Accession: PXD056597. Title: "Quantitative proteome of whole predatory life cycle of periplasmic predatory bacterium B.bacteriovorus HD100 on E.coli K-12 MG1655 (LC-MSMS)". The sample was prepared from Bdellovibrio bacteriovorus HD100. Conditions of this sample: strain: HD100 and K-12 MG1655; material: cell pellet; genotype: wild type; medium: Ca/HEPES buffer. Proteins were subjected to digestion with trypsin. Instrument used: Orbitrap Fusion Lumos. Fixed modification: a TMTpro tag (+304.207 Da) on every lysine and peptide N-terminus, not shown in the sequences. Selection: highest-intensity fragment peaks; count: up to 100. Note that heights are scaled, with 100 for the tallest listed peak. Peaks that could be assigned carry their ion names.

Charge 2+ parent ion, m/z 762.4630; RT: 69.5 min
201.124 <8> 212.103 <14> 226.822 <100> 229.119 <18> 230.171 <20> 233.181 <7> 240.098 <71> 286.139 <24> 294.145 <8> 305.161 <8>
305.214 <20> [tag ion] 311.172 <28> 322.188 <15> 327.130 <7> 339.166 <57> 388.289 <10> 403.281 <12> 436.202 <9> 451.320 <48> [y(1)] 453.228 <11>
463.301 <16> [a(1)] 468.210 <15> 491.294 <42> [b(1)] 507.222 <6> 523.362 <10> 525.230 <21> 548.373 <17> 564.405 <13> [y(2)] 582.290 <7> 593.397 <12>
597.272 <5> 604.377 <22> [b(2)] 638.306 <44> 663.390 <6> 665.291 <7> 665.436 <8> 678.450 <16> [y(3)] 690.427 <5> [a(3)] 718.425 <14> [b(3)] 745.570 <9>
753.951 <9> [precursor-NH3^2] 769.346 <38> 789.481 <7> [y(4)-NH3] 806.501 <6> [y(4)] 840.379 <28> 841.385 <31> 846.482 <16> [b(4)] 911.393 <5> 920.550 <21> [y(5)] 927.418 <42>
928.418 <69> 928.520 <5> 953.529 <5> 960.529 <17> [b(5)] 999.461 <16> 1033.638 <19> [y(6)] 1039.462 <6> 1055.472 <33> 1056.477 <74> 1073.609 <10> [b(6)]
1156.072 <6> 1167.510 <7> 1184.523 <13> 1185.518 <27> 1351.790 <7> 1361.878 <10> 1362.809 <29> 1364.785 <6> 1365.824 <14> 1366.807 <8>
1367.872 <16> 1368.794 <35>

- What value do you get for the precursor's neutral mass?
  1522.911 Da, calculated as (m/z − 1.00728) × 2.

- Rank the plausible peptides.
  WLNQNLK
Posterior probability: 0.99

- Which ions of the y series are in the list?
  y1, y2, y3, y4, y5 and y6.

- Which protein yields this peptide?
  Uncharacterized protein (Bd0718, Q6MPX1), residues 552 to 558.

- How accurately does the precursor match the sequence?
  -0.2 ppm, based on a calculated m/z of 762.4631.